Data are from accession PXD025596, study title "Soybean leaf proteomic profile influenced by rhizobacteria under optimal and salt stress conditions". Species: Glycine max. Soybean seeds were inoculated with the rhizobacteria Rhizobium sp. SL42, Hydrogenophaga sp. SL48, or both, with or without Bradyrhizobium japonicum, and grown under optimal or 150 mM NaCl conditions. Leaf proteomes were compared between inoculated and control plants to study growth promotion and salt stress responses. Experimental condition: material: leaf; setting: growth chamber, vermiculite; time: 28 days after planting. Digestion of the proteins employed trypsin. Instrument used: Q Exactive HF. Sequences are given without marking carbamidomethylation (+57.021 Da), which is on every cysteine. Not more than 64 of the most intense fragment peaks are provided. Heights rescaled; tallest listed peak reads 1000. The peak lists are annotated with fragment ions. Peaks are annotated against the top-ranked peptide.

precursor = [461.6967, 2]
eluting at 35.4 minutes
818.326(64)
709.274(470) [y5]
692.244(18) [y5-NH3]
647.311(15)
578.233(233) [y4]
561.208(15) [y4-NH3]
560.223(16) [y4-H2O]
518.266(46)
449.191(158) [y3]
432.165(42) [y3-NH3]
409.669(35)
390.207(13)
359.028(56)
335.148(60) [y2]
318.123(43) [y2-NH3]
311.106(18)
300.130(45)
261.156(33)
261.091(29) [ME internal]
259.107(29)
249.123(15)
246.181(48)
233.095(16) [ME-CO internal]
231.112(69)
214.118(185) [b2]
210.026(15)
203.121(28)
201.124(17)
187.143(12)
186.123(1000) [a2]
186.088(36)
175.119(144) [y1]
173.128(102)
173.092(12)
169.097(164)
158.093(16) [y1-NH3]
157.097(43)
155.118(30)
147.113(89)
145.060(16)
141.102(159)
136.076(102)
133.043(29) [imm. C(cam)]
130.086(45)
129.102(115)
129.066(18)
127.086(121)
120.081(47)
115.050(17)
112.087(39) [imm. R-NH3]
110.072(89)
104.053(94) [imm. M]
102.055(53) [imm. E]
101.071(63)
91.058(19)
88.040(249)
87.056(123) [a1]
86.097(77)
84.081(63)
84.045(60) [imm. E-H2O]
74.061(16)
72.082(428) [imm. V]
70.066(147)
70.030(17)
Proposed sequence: NVMENCR
Match probability: 99%
Molecular formula: C34H59N13O13S2
Error: -0.9 ppm
Matched intensity: 58%
Neutral mass: 921.379 Da
Residues the ladder does not order: N1-V2